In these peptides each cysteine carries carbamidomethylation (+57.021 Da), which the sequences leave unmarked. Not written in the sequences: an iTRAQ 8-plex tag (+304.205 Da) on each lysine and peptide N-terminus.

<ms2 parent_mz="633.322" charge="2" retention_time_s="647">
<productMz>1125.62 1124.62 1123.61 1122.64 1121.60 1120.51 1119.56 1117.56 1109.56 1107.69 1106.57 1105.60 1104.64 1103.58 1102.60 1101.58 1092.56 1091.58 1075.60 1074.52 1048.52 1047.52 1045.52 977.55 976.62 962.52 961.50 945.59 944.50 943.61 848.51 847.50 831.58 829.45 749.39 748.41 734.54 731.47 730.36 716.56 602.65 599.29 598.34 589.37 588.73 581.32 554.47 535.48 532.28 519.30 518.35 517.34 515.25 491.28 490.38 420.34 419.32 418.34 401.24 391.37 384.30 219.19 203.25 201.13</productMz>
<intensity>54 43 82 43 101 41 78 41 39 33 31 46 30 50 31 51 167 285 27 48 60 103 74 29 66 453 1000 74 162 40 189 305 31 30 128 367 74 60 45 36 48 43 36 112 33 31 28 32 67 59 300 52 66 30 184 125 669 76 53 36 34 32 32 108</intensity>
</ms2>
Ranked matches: {"NVDTNQDR": 0.98}
Modifications: only the fixed ones | Molecular formula: C43[13C]7H84N17[15N]O20 | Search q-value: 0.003 | Observed mass: 1264.629 Da | Stretches of unproven order: D3-T4
Annotated peaks: 418.34 y3 | 532.28 y4 | 748.41 y6 | 847.50 y7 | 419.32 b1 | 518.35 b2 | 734.54 b4 | 976.62 b6 | 1091.58 b7 | 401.24 y3-NH3 | 515.25 y4-NH3 | 730.36 y6-H2O | 829.45 y7-H2O | 716.56 b4-H2O | 831.58 b5-NH3 | 1074.52 b7-NH3 | 391.37 a1 | 490.38 a2 | 420.34 b1 iso1 | 519.30 b2 iso1 | 749.39 y6 iso1 | 977.55 b6 iso1 | 1075.60 b7-NH3 iso1 | 1092.56 b7 iso1

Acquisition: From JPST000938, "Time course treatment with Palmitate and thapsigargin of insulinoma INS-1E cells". This one is from Rattus rattus. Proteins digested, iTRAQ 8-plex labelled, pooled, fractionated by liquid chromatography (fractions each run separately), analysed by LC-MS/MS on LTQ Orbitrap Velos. Proteolytic enzyme: trypsin. Setup: LTQ Orbitrap Velos, CID. Fragment m/z values are accurate only to about 0.5.